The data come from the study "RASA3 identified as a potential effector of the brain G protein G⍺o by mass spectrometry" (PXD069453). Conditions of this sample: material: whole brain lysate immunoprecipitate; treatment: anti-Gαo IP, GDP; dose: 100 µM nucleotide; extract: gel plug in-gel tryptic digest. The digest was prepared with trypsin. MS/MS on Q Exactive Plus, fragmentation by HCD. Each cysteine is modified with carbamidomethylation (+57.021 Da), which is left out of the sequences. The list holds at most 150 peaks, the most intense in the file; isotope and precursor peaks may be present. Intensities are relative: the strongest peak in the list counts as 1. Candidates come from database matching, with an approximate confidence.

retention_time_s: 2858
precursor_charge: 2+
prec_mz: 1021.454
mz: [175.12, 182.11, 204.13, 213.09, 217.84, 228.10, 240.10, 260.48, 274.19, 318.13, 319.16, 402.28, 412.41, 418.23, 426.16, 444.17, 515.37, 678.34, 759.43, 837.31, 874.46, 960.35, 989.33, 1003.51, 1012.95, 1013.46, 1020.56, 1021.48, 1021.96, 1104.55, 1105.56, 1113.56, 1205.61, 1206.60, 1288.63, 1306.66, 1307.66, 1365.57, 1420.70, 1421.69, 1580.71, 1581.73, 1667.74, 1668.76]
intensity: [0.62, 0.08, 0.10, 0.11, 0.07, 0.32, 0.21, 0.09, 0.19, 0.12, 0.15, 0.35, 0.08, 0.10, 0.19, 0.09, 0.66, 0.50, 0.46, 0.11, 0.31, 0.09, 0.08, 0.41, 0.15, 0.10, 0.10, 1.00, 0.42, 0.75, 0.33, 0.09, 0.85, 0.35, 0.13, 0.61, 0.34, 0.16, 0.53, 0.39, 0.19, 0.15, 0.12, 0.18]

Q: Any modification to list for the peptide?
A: No reportable modification.

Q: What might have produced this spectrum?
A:
1. GSTESCNTTTEDEDLKVR [very strong]

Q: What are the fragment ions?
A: 175.12 (y1), 274.19 (y2), 402.28 (y3), 515.37 (y4), 759.43 (y6), 874.46 (y7), 1003.51 (y8), 1104.55 (y9), 1205.61 (y10), 1306.66 (y11), 1420.70 (y12), 1580.71 (y13), 1667.74 (y14), 837.31 (b8), 1288.63 (y11-H2O), 228.10 (b3-H2O), 444.17 (b5-H2O), 1012.95 (parent-NH3(2+)), 318.13 (int. STE), 1013.46 (parent-NH3(2+) iso1), 1105.56 (y9 iso1), 1307.66 (y11 iso1), 1421.69 (y12 iso1), 1668.76 (y14 iso1)

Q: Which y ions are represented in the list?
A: y1, y2, y3, y4, y6, y7, y8, y9, y10, y11, y12, y13 and y14.

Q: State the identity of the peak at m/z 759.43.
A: At m/z 759.43 the ion is y6, which denotes the last 6 residues (EDLKVR), charge 1+.